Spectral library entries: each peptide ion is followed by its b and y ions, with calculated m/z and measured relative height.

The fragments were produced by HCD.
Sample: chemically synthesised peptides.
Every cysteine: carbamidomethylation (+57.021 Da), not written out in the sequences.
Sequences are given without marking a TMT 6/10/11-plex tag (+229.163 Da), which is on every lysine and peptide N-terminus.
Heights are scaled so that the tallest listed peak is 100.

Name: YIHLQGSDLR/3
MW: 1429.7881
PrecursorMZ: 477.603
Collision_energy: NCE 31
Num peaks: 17
175.1190 9 y1
288.2030 100 y2
322.1919 70 b3^2
378.7339 16 b4^2
393.2336 19 b1
394.7167 3 y7^2
442.7632 21 b5^2
471.2740 8 b6^2
490.2620 4 y4
506.3176 57 b2
514.7900 3 b7^2
547.2834 36 y5
572.3034 60 b8^2
643.3765 55 b3
675.3420 39 y6
756.4606 10 b4
788.4261 18 y7

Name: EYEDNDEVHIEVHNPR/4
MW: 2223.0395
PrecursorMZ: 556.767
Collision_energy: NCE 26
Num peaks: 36
262.1404 15 y4^2
272.1717 18 y2
311.6746 37 y5^2
334.5140 21 y8^3
359.2128 19 b1
367.5368 12 y9^3
386.2146 33 y3
410.5510 10 y10^3
432.7379 15 y7^2
448.8933 11 y11^3
486.9077 27 y12^3
501.2674 100 y8^2
522.2761 78 b2
523.2736 28 y4
525.2500 19 y13^3
550.8016 65 y9^2
613.6180 16 b13^3
615.3229 48 y10^2
622.3420 9 y5
651.3187 63 b3
651.6323 15 b14^3
672.8364 92 y11^2
680.7964 13 b9^2
729.8578 56 y12^2
751.3846 20 y6
766.3456 68 b4
787.3713 56 y13^2
801.8597 46 b11^2
851.3939 17 b12^2
851.8926 19 y14^2
864.4686 15 y7
880.3886 10 b5
995.4155 22 b6
1001.5275 3 y8
1124.4581 16 b7
1223.5265 3 b8

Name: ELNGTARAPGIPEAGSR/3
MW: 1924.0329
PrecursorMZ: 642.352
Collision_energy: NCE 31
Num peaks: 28
175.1190 20 y1
308.6561 7 y6^2
319.1725 2 y3
359.2128 11 b1
390.2096 60 y4
442.2352 9 y9^2
472.2969 8 b2
477.7538 2 y10^2
486.2772 45 b7^2
521.7958 20 b8^2
586.3398 6 b3
591.3229 4 y12^2
598.8329 8 b10^2
616.3049 33 y6
655.3749 51 b11^2
670.3575 7 y14^2
727.3790 11 y15^2
744.4089 11 b5
768.4226 100 b13^2
783.9210 25 y16^2
786.4105 6 y8
803.9412 14 b14^2
815.4460 6 b6
832.4519 17 b15^2
875.9679 26 b16^2
883.4632 49 y9
954.5003 32 y10
1309.7426 3 b11

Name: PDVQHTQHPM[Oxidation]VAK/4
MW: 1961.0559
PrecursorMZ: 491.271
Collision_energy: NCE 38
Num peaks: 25
347.2120 3 y4^2
376.2757 55 y1
391.5385 5 b8^3
395.7383 63 y5^2
403.7216 19 b5^2
423.8894 3 b9^3
431.9027 4 y9^3
442.2499 100 b2
447.3128 94 y2
454.2454 22 b6^2
464.2678 8 y6^2
472.9012 6 b10^3
518.2747 30 b7^2
528.2971 4 y7^2
541.3184 36 b3
546.3813 88 y3
578.8209 20 y8^2
586.8041 41 b8^2
647.3504 14 y9^2
669.3769 50 b4
693.4167 11 y4
790.4694 15 y5
806.4358 8 b5
907.4835 6 b6
1035.5421 9 b7

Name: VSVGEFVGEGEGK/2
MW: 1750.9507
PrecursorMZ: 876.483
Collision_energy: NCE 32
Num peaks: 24
329.2386 99 b1
376.2757 21 y1
416.2707 69 b2
433.2972 80 y2
515.3391 50 b3
562.3398 12 y3
572.3605 23 b4
619.3613 70 y4
701.4031 61 b5
748.4039 16 y5
805.4253 100 y6
848.4716 53 b6
904.4937 35 y7
947.5400 42 b7
1004.5614 12 b8
1051.5621 34 y8
1133.6040 24 b9
1180.6047 10 y9
1190.6255 5 b10
1237.6262 47 y10
1319.6681 17 b11
1336.6946 14 y11
1376.6896 4 b12
1423.7267 48 y12